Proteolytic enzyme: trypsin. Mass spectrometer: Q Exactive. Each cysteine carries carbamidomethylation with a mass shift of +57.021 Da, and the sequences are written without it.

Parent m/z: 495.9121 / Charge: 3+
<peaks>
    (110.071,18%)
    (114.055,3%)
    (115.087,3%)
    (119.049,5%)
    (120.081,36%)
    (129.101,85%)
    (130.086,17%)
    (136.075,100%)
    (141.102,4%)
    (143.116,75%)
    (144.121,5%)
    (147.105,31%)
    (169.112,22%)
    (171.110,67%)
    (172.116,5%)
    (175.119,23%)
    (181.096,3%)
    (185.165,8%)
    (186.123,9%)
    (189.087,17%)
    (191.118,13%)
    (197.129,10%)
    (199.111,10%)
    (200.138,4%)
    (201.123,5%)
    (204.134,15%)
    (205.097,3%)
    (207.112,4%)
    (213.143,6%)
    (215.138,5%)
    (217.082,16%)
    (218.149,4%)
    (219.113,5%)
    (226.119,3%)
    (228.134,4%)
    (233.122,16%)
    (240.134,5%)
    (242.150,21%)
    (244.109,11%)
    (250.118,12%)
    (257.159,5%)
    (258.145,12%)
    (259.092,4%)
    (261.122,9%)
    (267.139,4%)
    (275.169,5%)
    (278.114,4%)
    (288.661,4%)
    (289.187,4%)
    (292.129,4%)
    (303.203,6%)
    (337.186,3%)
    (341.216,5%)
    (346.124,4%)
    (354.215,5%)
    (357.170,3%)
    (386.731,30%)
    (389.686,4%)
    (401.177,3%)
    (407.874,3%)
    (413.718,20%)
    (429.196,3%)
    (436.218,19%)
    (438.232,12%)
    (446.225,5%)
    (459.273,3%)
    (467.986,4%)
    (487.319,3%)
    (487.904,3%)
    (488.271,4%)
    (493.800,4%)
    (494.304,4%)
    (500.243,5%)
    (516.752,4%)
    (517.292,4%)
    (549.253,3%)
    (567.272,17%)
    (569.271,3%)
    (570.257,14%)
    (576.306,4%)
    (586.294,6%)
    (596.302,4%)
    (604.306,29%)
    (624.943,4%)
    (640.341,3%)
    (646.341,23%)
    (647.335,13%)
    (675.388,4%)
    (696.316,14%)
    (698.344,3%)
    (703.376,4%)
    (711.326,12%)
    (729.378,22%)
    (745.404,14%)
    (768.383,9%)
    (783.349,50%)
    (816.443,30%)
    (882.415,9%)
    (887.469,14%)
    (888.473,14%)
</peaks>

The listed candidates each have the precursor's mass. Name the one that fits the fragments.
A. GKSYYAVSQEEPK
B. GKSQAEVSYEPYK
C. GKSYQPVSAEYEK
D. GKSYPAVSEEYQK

GKSYPAVSEEYQK, choice D.

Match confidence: 0.99
Peak assignments: 136.075 [Imm-Y], 129.101 [y1-H2O], 783.349 [y6], 604.306 [b6], 436.218 [b4], 130.086 [y1-NH3], 567.272 [y4], 696.316 [y5], 438.232 [y3], 258.145 [y2-NH3], 186.123 [b2], 882.415 [y7], 586.294 [b6-H2O], 275.169 [y2], 257.159 [y2-H2O], 703.376 [b7], 267.139 [b5²⁺], 346.124 [int SEE], 516.752 [y9-H2O²⁺]